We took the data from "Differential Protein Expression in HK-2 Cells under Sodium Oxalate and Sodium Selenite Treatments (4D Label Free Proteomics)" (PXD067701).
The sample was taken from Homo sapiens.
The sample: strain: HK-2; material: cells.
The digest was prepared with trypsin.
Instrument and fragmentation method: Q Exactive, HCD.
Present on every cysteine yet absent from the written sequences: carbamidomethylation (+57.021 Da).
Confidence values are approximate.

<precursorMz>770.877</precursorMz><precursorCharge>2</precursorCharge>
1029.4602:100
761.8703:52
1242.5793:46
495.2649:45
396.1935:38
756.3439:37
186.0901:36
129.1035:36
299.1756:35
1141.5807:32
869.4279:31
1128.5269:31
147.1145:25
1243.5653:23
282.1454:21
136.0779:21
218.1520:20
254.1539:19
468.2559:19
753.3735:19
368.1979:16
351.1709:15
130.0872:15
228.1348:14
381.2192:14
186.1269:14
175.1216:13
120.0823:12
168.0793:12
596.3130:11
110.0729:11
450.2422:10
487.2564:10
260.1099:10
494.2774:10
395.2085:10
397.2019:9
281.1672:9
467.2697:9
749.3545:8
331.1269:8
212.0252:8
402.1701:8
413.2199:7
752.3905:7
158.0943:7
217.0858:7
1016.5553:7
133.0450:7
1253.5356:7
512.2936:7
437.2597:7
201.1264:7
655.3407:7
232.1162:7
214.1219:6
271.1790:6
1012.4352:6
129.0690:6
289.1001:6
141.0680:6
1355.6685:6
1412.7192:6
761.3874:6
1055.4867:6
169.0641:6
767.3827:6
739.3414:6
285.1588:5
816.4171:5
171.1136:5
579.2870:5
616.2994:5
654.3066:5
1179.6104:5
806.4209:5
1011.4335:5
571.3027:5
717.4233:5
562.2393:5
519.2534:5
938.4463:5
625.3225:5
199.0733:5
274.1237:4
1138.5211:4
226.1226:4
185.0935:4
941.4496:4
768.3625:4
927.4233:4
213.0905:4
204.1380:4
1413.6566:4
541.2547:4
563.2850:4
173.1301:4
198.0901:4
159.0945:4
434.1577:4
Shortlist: {"QGINVCLCQSYAK": "99%"}
Elemental formula: C64H105N19O21S2
Explained intensity: 66%
Source protein: Aspartate aminotransferase, mitochondrial (GOT2, P00505)
Protein positions: 267-279
Peptide ends: one end was not made by the enzyme
Order not fixed by the main ion series: Q1-G2
Labelled peaks: 147.1145 is y1; 218.1520 is y2; 381.2192 is y3; 468.2559 is y4; 596.3130 is y5; 756.3439 is y6; 869.4279 is y7; 1029.4602 is y8; 1128.5269 is y9; 1242.5793 is y10; 1355.6685 is y11; 186.0901 is b2; 299.1756 is b3; 413.2199 is b4; 512.2936 is b5; 129.1035 is y1-H2O; 130.0872 is y1-NH3; 201.1264 is y2-NH3; 450.2422 is y4-H2O; 579.2870 is y5-NH3; 1012.4352 is y8-NH3; 168.0793 is b2-H2O; 169.0641 is b2-NH3; 281.1672 is b3-H2O; 282.1454 is b3-NH3; 395.2085 is b4-H2O; 396.1935 is b4-NH3; 494.2774 is b5-H2O; 495.2649 is b5-NH3; 654.3066 is b6-H2O; 927.4233 is b8-H2O; 1055.4867 is b9-H2O; 158.0943 is a2; 271.1790 is a3; 761.8703 is parent-H2O++; 171.1136 is internal-GI; 186.1269 is internal-NV-CO; 214.1219 is internal-NV; 232.1162 is internal-VC-CO; 260.1099 is internal-VC; 274.1237 is internal-CL; 285.1588 is internal-GIN; 289.1001 is internal-CQ; 434.1577 is internal-CLC; 133.0450 is Imm-C(cam); 136.0779 is Imm-Y